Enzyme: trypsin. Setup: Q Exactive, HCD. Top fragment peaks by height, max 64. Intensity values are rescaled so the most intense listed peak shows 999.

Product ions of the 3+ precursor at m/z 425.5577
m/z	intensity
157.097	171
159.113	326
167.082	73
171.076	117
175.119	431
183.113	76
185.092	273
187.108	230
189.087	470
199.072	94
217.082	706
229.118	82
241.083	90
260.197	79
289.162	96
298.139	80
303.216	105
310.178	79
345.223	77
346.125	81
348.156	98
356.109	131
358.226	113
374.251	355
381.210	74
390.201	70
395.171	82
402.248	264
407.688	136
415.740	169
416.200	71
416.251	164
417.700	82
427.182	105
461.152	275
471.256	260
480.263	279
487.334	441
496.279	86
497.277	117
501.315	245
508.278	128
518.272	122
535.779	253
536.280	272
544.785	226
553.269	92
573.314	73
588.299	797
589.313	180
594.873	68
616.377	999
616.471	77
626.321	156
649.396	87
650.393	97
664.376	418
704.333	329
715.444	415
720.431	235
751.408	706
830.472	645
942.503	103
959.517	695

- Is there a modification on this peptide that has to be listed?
  The answer is no.

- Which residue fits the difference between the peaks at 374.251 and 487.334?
  The gap comes to 113.083. The residue that fits is leucine or isoleucine (L/I), residue mass 113.084.

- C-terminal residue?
  Arginine (R).

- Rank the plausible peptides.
  VSEEDVELAKR
Confidence in the match: very strong

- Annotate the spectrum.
  159.113 [a(2)], 175.119 [y(1)], 187.108 [b(2)], 189.087 [int. SE-CO], 199.072 [int. SE-H2O], 217.082 [int. SE], 229.118 [int. VE], 298.139 [b(3)-H2O], 303.216 [y(2)], 346.125 [int. SEE], 358.226 [y(6)²⁺], 374.251 [y(3)], 415.740 [y(7)²⁺], 427.182 [b(4)-H2O], 461.152 [int. SEED], 471.256 [y(8)-H2O²⁺], 480.263 [y(8)²⁺], 487.334 [y(4)], 535.779 [y(9)-H2O²⁺], 536.280 [y(9)-H2O²⁺ iso1], 544.785 [y(9)²⁺], 588.299 [y(10)²⁺], 616.377 [y(5)], 715.444 [y(6)], 830.472 [y(7)], 942.503 [y(8)-NH3], 959.517 [y(8)]